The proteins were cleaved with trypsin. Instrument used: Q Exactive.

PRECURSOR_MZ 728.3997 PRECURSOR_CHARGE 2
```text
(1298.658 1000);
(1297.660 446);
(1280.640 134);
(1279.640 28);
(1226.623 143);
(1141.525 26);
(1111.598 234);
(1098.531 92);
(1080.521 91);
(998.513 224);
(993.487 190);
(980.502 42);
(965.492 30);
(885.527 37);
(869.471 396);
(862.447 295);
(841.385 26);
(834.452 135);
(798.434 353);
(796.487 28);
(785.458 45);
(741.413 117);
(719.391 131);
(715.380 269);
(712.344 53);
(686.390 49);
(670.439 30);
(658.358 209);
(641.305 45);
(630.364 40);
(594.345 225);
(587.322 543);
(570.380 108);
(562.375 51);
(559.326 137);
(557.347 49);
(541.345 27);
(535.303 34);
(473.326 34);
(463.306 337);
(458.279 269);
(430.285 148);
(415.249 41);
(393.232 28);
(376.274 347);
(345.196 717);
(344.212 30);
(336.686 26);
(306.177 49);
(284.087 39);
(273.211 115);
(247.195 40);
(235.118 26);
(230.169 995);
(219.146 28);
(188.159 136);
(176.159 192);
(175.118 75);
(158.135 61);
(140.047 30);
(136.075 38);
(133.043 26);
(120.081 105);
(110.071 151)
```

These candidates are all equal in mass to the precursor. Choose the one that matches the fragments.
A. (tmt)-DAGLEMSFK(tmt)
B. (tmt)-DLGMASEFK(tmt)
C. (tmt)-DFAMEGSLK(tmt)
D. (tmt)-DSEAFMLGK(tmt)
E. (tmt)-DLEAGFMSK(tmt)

Chosen: E ((tmt)-DLEAGFMSK(tmt)). b and y ions matched: 6 for A, 6 for B, 4 for C, 4 for D and 16 for E.

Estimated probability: 99%
Explained peaks: 376.274 [y1 +K(tmt)], 463.306 [y2 +S], 594.345 [y3 +M], 741.413 [y4 +F], 798.434 [y5 +G], 869.471 [y6 +A], 998.513 [y7 +E], 1111.598 [y8 +L], 345.196 [b1 +(tmt)-D], 458.279 [b2 +L], 587.322 [b3 +E], 658.358 [b4 +A], 715.380 [b5 +G], 862.447 [b6 +F], 993.487 [b7 +M], 1080.521 [b8 +S], 980.502 [y7-H2O], 430.285 [a2], 559.326 [a3], 630.364 [a4], 834.452 [a6], 965.492 [a7], 719.391 [precursor-H2O^2], 120.081 [immonium F], 230.169 [cleaved tag]